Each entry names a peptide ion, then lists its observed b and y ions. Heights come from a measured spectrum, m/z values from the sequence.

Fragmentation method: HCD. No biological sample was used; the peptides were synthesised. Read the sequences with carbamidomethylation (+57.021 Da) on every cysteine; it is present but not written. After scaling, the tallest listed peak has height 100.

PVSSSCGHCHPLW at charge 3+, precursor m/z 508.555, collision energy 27
197.128  39 [b2]
205.097  35 [y1]
284.160  5 [b3]
318.181  13 [y2]
371.193  2 [b4]
415.234  39 [y3]
425.195  5 [y6^2]
486.687  4 [b9^2]
533.721  5 [y8^2]
555.216  96 [b10^2]
577.237  8 [y9^2]
603.743  15 [b11^2]
620.753  10 [y10^2]
660.285  24 [b12^2]
664.269  100 [y11^2]
712.324  9 [y5]
713.803  37 [y12^2]
849.382  2 [y6]
906.404  6 [y7]
972.366  6 [b9]
1066.435  1 [y8]
1109.425  4 [b10]

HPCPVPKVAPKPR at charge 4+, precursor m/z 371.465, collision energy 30
136.589  2 [y2^2]
175.119  8 [y1]
198.078  4 [b3^2]
235.119  24 [b2]
246.605  4 [b4^2]
249.163  6 [y4^2]
272.172  36 [y2]
284.682  3 [y5^2]
296.139  1 [b5^2]
298.196  15 [y8^3]
334.216  4 [y6^2]
395.150  69 [b3]
398.264  16 [y7^2]
400.267  3 [y3]
416.913  2 [y11^3]
446.790  100 [y8^2]
449.264  21 [y12^3]
458.247  3 [b8^2]
492.202  10 [b4]
493.766  6 [b9^2]
496.324  3 [y9^2]
497.319  31 [y4]
544.851  12 [y10^2]
568.357  26 [y5]
591.271  6 [b5]
624.866  4 [y11^2]
667.425  40 [y6]
795.520  4 [y7]
892.573  3 [y8]

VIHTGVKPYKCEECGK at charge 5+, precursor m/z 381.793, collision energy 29
147.113  25 [y1]
204.134  16 [y2]
350.219  5 [b3]
364.165  27 [y3]
390.835  41 [y9^3]
391.644  4 [y6^2]
455.691  12 [y7^2]
485.564  6 [y12^3]
493.208  8 [y4]
508.288  17 [b5]
519.246  35 [y13^3]
537.223  20 [y8^2]
564.933  36 [y14^3]
585.750  100 [y9^2]
622.250  9 [y5]
649.797  10 [y10^2]
727.842  7 [y12^2]
778.366  11 [y13^2]
782.281  35 [y6]
910.376  17 [y7]
1073.439  6 [y8]
1170.492  6 [y9]

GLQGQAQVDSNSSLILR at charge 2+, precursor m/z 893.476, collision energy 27
171.113  10 [b2]
175.119  15 [y1]
288.203  40 [y2]
299.171  14 [b3]
356.193  14 [b4]
401.287  16 [y3]
555.289  15 [b6]
601.403  10 [y5]
683.347  10 [b7]
782.416  8 [b8]
808.424  13 [y15^2]
889.510  37 [y8]
1004.537  100 [y9]
1103.605  69 [y10]
1231.664  88 [y11]
1302.701  94 [y12]
1487.781  49 [y14]

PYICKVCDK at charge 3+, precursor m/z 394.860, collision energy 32
147.113  31 [y1]
261.123  65 [y4^2]
261.123  65 [b2]
262.140  31 [y2]
325.171  4 [y5^2]
331.670  1 [b5^2]
374.207  15 [b3]
381.204  1 [b6^2]
405.186  44 [y6^2]
422.170  100 [y3]
461.728  22 [y7^2]
518.733  1 [b8^2]
521.239  74 [y4]
534.238  8 [b4]
543.260  14 [y8^2]
649.334  39 [y5]
662.333  3 [b5]
809.364  77 [y6]
922.448  10 [y7]

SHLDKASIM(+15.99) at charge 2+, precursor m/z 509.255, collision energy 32
166.053  78 [y1]
225.098  100 [b2]
279.137  12 [y2]
338.182  19 [b3]
366.169  3 [y3]
426.732  3 [b8^2]
437.206  4 [y4]
453.209  7 [b4]
465.739  25 [y8^2]
565.301  7 [y5]
581.304  6 [b5]
652.341  7 [b6]
680.328  23 [y6]
739.373  13 [b7]
793.412  56 [y7]
852.457  14 [b8]

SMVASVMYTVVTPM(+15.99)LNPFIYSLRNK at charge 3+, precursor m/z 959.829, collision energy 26
147.113  35 [y1]
219.080  90 [b2]
318.148  100 [b3]
389.185  61 [b4]
617.373  28 [y5]
706.326  28 [b7]
804.932  100 [y13^2]
855.456  82 [y14^2]
904.990  28 [y15^2]
1005.048  46 [y17^2]
1086.580  43 [y18^2]
1137.641  54 [y9]
1152.100  72 [y19^2]
1201.634  36 [y20^2]
1251.684  36 [y10]
1280.669  30 [y22^2]
1366.675  34 [b13]
1608.857  38 [y13]

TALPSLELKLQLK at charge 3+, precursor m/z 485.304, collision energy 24
147.113  1 [y1]
173.092  25 [b2]
260.197  1 [y2]
286.176  6 [b3]
315.221  1 [y5^2]
371.763  1 [y6^2]
388.255  1 [y3]
436.284  1 [y7^2]
492.826  1 [y8^2]
501.340  1 [y4]
536.342  4 [y9^2]
584.869  100 [y10^2]
629.434  1 [y5]
641.411  45 [y11^2]
676.929  6 [y12^2]
712.388  1 [b7]
742.519  1 [y6]
871.561  1 [y7]
984.645  1 [y8]
1071.677  1 [y9]
1168.730  1 [y10]